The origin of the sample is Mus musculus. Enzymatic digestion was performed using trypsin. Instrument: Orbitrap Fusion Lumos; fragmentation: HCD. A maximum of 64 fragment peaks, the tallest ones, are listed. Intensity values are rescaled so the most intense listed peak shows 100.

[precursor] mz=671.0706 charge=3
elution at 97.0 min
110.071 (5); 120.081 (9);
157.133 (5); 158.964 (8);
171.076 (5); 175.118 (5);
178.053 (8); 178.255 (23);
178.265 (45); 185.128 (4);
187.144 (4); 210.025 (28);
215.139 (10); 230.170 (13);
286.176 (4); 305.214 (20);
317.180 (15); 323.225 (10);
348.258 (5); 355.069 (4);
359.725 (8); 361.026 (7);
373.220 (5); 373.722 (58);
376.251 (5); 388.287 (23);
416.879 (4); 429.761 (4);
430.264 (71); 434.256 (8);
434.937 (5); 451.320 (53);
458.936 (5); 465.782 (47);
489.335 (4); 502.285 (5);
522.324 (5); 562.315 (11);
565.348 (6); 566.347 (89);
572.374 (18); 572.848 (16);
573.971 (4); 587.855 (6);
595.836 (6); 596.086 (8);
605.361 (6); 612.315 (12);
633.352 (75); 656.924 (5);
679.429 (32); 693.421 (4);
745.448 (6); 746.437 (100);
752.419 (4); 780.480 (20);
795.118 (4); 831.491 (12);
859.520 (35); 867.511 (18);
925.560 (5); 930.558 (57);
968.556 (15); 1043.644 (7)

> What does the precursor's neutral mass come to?
The m/z less the proton mass (1.00728), all multiplied by 3, is 2010.190 Da.

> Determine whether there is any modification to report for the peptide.
Yes, this peptide carries a TMTpro tag on the N-terminus and a TMTpro tag on K13.

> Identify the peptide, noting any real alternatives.
[+304.2071]-EQAILALTSTLDK[+304.2071]
How sure: confident, 99%
Close rivals: none

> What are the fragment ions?
b4 = 746.44 | y2 = 566.35 | b3 = 633.35 | b6 = 930.56 | y1 = 451.32 | b5 = 859.52 | y3 = 679.43 | y4 = 780.48 | tag ion = 305.21 | y5 = 867.51 | y6 = 968.56 | b2 = 562.32 | internal-LT = 215.14 | b1 = 434.26 | b7 = 1043.64 | a3 = 605.36 | internal-AI-CO = 157.13 | internal-AI = 185.13 | internal-LT-CO = 187.14 | internal-ALT = 286.18

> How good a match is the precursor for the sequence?
Calculated m/z: 671.0692; error: +2.1 ppm.

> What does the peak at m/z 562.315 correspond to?
m/z: 562.315 | Ion: b2 | Description: the first 2 residues (EQ), charge 1+